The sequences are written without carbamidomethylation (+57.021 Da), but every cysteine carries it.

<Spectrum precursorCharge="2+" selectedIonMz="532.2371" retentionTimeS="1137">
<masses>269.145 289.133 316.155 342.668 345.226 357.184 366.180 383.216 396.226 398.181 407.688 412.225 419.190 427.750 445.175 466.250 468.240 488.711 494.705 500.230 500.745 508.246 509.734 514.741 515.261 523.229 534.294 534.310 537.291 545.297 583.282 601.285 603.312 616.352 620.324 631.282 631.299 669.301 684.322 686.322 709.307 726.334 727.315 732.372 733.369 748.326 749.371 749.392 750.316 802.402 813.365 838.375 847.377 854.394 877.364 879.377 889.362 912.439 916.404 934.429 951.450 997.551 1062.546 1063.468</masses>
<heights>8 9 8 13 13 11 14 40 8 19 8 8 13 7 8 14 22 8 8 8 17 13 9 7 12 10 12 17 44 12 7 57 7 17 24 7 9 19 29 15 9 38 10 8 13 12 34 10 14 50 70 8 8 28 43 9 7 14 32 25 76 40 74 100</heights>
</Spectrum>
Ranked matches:
#1 SVEM[Oxidation]AM[Oxidation]AHR 90%
PTMs: oxidation on M4 and oxidation on M6; Calculated mass: 1062.4587 Da; Error: +0.9 ppm; Explained intensity: 35%; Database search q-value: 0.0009; Protein: Aspartokinase (CCNA_00886, A0A0H3C6R1); Protein positions: 219-227; Organism: Caulobacter vibrioides; Residues the ladder does not order: A5-M6, A7-H8
Peak labels: 1063.468 [p+], 813.365 [y7-CH4SO+], 601.285 [y5+], 537.291 [y5-CH4SO+], 877.364 [y7+], 383.216 [y3+], 684.322 [y6-CH4SO+], 466.250 [y4-CH4SO+], 912.439 [y8-CH4SO+], 748.326 [y6+], 523.229 [p-H2O++], 316.155 [b3+], 445.175 [b8++], 488.711 [y8++], 889.362 [b8+]
Probably co-isolated: LPQGPHMER, 2+, precursor 532.77. Ions: 396.226 [b4+], 726.334 [y6+], 854.394 [y7+], 951.450 [y8+]

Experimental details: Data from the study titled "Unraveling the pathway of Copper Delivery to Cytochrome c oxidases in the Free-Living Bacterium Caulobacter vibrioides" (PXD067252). Source organism: Caulobacter vibrioides NA1000. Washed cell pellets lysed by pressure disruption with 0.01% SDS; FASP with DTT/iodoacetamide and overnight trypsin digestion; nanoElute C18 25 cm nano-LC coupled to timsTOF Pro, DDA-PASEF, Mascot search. Recorded for this sample: strain: NA1000; material: whole cells. Proteins were subjected to digestion with trypsin. Data acquired on timsTOF Pro.